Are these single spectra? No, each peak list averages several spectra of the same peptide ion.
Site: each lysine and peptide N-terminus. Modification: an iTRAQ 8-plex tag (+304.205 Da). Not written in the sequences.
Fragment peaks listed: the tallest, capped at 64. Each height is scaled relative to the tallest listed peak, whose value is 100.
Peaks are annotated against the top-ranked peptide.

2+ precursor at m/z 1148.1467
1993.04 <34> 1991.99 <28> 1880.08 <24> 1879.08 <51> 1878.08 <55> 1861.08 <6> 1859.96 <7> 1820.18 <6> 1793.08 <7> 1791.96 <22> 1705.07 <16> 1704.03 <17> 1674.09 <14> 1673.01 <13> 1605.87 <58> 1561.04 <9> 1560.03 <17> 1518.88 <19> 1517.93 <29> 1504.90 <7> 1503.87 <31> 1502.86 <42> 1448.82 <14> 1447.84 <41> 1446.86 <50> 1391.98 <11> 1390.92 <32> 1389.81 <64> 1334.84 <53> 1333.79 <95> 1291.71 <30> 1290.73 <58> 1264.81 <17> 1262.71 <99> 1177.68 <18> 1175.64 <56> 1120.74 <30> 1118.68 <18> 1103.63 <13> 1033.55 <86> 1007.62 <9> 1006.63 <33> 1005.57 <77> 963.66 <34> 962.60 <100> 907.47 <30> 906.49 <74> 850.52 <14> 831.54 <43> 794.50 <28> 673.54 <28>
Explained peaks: 906.49 [y8]; 1005.57 [y9]; 1118.68 [y10]; 1175.64 [y11]; 1262.71 [y12]; 1333.79 [y13]; 1446.86 [y14]; 1517.93 [y15]; 1704.03 [y17]; 1878.08 [y19]; 962.60 [b7]; 1033.55 [b8]; 1120.74 [b9]; 1177.68 [b10]; 1290.73 [b11]; 1389.81 [b12]; 1502.86 [b13]; 1560.03 [b14]; 1673.01 [b15]; 1820.18 [b16]; 1859.96 [y19-18]; 673.54 [b4-18]; 831.54 [b6-18]; 1103.63 [b9-17]; 907.47 [y8 13C]; 963.66 [b7 13C]; 1006.63 [y9 13C]; 1291.71 [b11 13C]; 1334.84 [y13 13C]; 1390.92 [b12 13C]; 1447.84 [y14 13C]; 1503.87 [b13 13C]; 1518.88 [y15 13C]; 1561.04 [b14 13C]; 1674.09 [b15 13C]; 1705.07 [y17 13C]; 1879.08 [y19 13C]
Suggested sequence: LSSVSALASGIVLGLFEDGR
Assignment confidence: 0.99
PTMs: only the fixed ones; Share of listed intensity explained: 84%; Bond coverage: 14 of 19; Source protein: Leucine aminopeptidase 1 (LAP1, P30184); Position in protein: 145-164; Organism: Arabidopsis thaliana

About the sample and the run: The sample was sourced from Arabidopsis thaliana. Fragmentation: CID. Fragment masses are of low resolution, good to about 0.5 m/z.